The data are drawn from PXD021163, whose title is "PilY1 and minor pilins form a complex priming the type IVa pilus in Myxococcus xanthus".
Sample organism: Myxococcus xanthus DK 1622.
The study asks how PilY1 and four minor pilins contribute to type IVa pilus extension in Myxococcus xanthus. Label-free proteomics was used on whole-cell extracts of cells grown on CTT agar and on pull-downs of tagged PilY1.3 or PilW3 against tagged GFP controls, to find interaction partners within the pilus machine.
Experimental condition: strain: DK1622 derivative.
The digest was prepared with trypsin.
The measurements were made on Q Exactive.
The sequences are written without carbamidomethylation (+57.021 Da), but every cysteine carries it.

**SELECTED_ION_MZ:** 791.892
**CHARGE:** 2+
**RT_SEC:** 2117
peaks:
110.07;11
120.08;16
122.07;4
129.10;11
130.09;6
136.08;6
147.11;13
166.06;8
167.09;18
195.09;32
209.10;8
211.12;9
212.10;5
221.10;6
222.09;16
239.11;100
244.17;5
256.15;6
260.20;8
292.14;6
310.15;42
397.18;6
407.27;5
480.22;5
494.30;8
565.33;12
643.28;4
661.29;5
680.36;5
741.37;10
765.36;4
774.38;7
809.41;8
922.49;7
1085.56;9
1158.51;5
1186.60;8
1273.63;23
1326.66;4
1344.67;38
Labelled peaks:
y1 +K: 147.11
y2 +L: 260.20
y3 +F: 407.27
y4 +S: 494.30
y5 +A: 565.33
y6 +D: 680.36
y7 +E: 809.41
y8 +I: 922.49
y9 +Y: 1085.56
y10 +T: 1186.60
y11 +S: 1273.63
y12 +A: 1344.67
y13^2 +H: 741.37
b2 +TH: 239.11
b3 +A: 310.15
b4 +S: 397.18
b6 +TY: 661.29
b7 +I: 774.38
y1-H2O: 129.10
y1-NH3: 130.09
y12-H2O: 1326.66
b2-H2O: 221.10
b3-H2O: 292.14
b5-H2O: 480.22
b6-H2O: 643.28
b11-H2O: 1158.51
a2: 211.12
HA internal: 209.10
imm(H): 110.07
imm(F): 120.08
imm(Y): 136.08
Possible peptides:
1. THASTYIEDASFLK | very strong
Mods: none
Formula: C71H107N17O24
Calculated monoisotopic mass: 1581.7675 Da
Matched intensity: 81%
Backbone bonds with an ion: 13 of 13
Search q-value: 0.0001
Organism: Myxococcus xanthus
Observed mass: 1581.769 Da
Residues the ladder does not order: none